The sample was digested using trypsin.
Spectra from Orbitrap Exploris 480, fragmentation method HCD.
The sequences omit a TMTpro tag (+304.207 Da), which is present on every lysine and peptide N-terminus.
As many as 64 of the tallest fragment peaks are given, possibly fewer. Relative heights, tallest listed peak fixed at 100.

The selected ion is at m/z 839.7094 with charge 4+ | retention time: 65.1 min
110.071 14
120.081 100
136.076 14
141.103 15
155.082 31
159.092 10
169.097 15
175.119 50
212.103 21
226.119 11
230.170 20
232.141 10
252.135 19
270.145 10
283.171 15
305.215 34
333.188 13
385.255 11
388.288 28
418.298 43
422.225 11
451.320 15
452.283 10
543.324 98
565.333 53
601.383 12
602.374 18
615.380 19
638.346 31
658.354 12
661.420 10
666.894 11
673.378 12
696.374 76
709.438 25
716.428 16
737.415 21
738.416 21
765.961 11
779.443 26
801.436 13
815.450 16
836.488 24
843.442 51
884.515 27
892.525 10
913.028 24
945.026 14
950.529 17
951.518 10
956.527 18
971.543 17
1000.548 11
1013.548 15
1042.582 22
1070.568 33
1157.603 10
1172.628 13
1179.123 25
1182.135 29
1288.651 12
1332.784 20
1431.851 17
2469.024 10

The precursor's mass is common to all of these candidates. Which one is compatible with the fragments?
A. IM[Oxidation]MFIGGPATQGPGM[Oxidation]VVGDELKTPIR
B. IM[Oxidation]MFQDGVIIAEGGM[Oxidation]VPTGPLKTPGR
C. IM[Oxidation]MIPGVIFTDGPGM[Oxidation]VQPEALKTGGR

IM[Oxidation]MFIGGPATQGPGM[Oxidation]VVGDELKTPIR, labeled A. Compare the matched b and y ions: 15 for A, 7 for B and 5 for C.

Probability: 0.99
Explained peaks: 120.081 -> F immonium, 175.119 -> y1, 212.103 -> int GGP, 226.119 -> int GPA, 252.135 -> int PAT-H2O, 270.145 -> int PAT, 305.215 -> whole tag, 385.255 -> y3, 418.298 -> b1, 565.333 -> b2, 666.894 -> y9 2+, 696.374 -> b3, 716.428 -> y10 2+, 765.961 -> y11 2+, 779.443 -> b4-CH4SO, 815.450 -> a4, 843.442 -> b4, 892.525 -> b5-CH4SO, 913.028 -> y15-CH4SO 2+, 945.026 -> y15 2+, 956.527 -> b5, 1000.548 -> y16-NH3 2+, 1013.548 -> b6, 1042.582 -> a7, 1070.568 -> b7, 1332.784 -> y9, 1431.851 -> y10